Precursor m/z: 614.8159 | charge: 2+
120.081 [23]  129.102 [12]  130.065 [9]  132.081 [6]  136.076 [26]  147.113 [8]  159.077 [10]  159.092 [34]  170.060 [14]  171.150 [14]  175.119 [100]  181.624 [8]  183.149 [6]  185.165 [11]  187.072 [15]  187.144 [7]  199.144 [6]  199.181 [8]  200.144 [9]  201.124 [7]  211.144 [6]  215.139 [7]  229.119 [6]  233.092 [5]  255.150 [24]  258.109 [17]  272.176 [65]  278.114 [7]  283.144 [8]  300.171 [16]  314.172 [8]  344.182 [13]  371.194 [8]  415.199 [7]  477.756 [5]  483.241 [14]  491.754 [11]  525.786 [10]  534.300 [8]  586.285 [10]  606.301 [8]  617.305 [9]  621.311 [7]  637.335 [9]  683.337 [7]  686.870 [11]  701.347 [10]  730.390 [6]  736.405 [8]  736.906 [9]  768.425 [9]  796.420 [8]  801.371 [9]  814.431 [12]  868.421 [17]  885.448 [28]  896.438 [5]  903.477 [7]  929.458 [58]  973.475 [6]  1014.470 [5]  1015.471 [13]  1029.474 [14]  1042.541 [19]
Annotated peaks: 344.18: y(3); 701.35: y(6); 814.43: y(7); 929.46: y(8); 1042.54: y(9); 300.17: b(2); 415.20: b(3); 885.45: b(7); 491.75: b(8) 2+; 229.12: y(2)-H2O; 683.34: y(6)-H2O; 796.42: y(7)-H2O; 868.42: b(7)-NH3; 483.24: b(8)-NH3 2+; 272.18: a(2); 606.30: parent-NH3 2+; 159.09: immonium W
Possible identities:
1) WLDLKDNPLD [99%]
Formula: C56H85N13O18
Calculated monoisotopic mass: 1227.6136 Da
Share of listed intensity explained: 38%
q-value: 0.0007
Measured neutral mass: 1227.617 Da
Order taken from the database: K5-N7, L9-D10

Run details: The sample under study is from Cricetulus griseus. Experimental condition: strain: CHO-K1GS (non-antibody producing); material: cell pellet; medium: CD FortiCHO with 4 mM L-glutamine; treatment: cycloheximide before harvest; dose: 100 µg/ml for 5 min; time: 96 h (exponential phase). Enzyme: trypsin. Instrument used: Orbitrap Eclipse. Fragmentation used: HCD.